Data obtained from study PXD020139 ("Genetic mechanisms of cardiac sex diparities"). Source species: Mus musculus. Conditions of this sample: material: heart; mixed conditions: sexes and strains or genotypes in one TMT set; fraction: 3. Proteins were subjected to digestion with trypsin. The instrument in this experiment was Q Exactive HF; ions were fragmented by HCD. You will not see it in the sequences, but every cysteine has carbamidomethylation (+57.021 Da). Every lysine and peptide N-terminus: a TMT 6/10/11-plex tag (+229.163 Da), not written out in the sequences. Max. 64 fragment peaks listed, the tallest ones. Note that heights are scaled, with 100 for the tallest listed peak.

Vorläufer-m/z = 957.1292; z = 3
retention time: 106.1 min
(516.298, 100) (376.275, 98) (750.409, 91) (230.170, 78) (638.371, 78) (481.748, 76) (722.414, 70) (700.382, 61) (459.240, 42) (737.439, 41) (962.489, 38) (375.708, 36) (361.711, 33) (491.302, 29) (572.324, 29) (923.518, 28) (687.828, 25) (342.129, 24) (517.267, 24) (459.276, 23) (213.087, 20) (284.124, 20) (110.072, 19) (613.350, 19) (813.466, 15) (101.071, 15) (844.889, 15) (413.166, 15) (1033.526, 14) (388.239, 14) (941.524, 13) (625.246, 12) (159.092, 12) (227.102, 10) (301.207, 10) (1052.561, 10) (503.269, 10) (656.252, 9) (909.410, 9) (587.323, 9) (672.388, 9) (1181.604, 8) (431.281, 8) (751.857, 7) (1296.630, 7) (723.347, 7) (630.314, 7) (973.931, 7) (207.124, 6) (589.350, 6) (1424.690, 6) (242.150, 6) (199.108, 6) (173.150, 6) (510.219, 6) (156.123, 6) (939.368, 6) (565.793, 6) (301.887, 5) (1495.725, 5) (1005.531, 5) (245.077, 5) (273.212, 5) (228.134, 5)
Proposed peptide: ASAGPHPDAPEDAGADEEWVFDK 0.99
Modified residues: only the fixed ones
Chemical formula: C121[13C]8H187N29[15N]2O43
Precursor error: +1.7 ppm
Protein match: Myosin-binding protein C, cardiac-type (Mybpc3, O70468)
Residues: 689-711
Organism: Mus musculus
Neutral mass: 2868.366 Da
Peak annotations: y1 (376.275) | y2 (491.302) | y3 (638.371) | y4 (737.439) | y5 (923.518) | y6 (1052.561) | y7 (1181.604) | y8 (1296.630) | y10 (1424.690) | y11 (1495.725) | b1 (301.207) | b2 (388.239) | b3 (459.276) | b4 (516.298) | b5 (613.350) | b6 (750.409) | b6^2 (375.708) | b8 (962.489) | b8^2 (481.748) | b9 (1033.526) | b9^2 (517.267) | b10^2 (565.793) | b11^2 (630.314) | b12^2 (687.828) | b13^2 (723.347) | b14^2 (751.857) | b16^2 (844.889) | b17^2 (909.410) | b18^2 (973.931) | a1 (273.212) | a3 (431.281) | a6 (722.414) | a9 (1005.531) | internal-PE-28 (199.108) | internal-PD (213.087) | internal-PE (227.102) | internal-ED (245.077) | internal-PDA (284.124) | internal-PED (342.129) | internal-DAPE (413.166) | internal-PDAPE (510.219) | internal-PDAPED (625.246) | imm. H (110.072) | imm. W (159.092) | intact tag (230.170)